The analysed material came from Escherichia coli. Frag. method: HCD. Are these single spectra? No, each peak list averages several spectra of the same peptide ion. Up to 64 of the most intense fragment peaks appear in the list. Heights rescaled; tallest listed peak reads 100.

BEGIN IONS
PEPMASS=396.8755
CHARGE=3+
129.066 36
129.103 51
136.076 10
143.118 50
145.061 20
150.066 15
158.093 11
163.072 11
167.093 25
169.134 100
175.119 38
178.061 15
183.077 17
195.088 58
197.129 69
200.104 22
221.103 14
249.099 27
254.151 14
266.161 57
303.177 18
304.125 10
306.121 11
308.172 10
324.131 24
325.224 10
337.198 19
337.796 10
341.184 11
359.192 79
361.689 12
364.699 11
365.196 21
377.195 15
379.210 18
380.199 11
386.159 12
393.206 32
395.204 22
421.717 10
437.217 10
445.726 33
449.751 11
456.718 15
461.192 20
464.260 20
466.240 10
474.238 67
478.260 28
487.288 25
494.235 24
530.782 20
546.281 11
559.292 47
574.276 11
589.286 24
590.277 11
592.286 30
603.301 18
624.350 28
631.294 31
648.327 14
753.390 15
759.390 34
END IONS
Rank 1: AGLGHEHKPVGS [0.99]
Mods: none | Molecular formula: C51H81N17O16 | Explained intensity: 35% | Backbone bonds with an ion: 9 of 11 | Taxon: Escherichia coli | Residues whose order the peaks leave open: P9-V10, G11-S12
Ion assignments:
b2 129.07
y2-H2O 145.06
y2 163.07
PVG internal 254.15
GHE-H2O internal 306.12
LGH internal 308.17
GHE internal 324.13
KPV internal 325.22
y4-H2O 341.18
y4 359.19
GLGH internal 365.20
y7 2+ 377.20
EHK internal 395.20
y8-NH3 2+ 437.22
y8 2+ 445.73
GHEH internal 461.19
y9 2+ 474.24
y5 487.29
y10 2+ 530.78
y11 2+ 559.29
y6 624.35
y7 753.39